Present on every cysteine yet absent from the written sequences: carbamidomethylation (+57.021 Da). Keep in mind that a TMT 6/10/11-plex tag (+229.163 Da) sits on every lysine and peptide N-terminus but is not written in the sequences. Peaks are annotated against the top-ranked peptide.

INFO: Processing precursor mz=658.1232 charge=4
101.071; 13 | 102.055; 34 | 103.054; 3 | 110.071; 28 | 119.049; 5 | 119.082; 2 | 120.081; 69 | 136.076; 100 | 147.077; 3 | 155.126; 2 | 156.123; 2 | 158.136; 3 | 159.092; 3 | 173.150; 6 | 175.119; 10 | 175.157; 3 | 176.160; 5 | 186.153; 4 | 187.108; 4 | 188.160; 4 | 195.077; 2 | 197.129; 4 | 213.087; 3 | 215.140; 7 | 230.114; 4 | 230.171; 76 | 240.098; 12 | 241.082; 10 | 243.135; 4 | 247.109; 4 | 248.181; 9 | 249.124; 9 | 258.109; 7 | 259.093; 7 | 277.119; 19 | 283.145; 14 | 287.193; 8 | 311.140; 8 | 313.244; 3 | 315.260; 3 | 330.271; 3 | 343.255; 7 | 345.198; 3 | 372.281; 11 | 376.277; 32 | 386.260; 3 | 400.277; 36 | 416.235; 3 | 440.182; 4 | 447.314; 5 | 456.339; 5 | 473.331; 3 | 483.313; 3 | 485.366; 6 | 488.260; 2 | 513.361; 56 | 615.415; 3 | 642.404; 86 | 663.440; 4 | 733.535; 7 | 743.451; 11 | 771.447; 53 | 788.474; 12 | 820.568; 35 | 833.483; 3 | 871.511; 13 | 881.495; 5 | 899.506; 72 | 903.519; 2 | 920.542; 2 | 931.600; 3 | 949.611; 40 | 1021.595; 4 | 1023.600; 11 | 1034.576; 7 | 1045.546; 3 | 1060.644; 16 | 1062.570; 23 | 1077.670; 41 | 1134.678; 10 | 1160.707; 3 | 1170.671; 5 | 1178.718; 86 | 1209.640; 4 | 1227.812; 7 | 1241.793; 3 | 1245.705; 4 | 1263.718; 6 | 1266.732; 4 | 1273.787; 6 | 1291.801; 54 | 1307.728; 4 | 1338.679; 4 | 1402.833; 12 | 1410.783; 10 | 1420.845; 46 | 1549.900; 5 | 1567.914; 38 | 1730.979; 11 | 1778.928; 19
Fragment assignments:
y1 +K: 376.277
y2 +K: 733.535
y3 +S: 820.568
y4 +E: 949.611
y5 +Q: 1077.670
y6 +T: 1178.718
y7 +L: 1291.801
y8 +E: 1420.845
y9 +F: 1567.914
y10 +Y: 1730.979
b1 +G: 287.193
b2 +L: 400.277
b3 +L: 513.361
b4 +E: 642.404
b5 +E: 771.447
b6 +Q: 899.506
b7 +Y: 1062.570
b8 +F: 1209.640
b9 +E: 1338.679
y4-H2O: 931.600
y5-NH3: 1060.644
y6-H2O: 1160.707
y7-H2O: 1273.787
y8-H2O: 1402.833
y9-H2O: 1549.900
b6-H2O: 881.495
b7-NH3: 1045.546
a2: 372.281
a3: 485.366
a5: 743.451
a6: 871.511
a7: 1034.576
internal-LT-H2O: 197.129
internal-LT: 215.140
internal-TQ: 230.114
internal-EQ-H2O: 240.098
internal-EE-H2O: 241.082
internal-LE: 243.135
internal-FE-CO: 249.124
internal-EQ: 258.109
internal-EE: 259.093
internal-FE: 277.119
internal-YF-CO: 283.145
internal-YF: 311.140
internal-YFE: 440.182
Q immonium: 101.071
E immonium: 102.055
F immonium: 120.081
Y immonium: 136.076
cleaved tag: 230.171
Top candidate: GLLEEQYFELTQESKK (99%)
Modifications: only the fixed ones; Formula: C111[13C]12H196N23[15N]3O36; Calculated mass: 2628.4619 Da; Precursor mass error: +0.7 ppm; Intensity explained: 83%; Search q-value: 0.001; Protein: Rho-associated protein kinase 1 (ROCK1, Q13464); Taxon: Homo sapiens; Order not fixed by the main ion series: none

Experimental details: Species of origin: Homo sapiens. The sample: strain: iPSC line with NKX2-1 GFP and SFTPC tdTomato reporters; material: iPSC-derived alveolar epithelial type 2 cells; genotype: doxycycline-inducible KRAS G12D in AAVS1; extract: whole proteome; tmt mix: doxycycline vs vehicle. Peptides were generated by digestion with trypsin. Data were collected on Q Exactive HF-X. Fragments with a clear isotope pattern were recalculated as singly charged ions.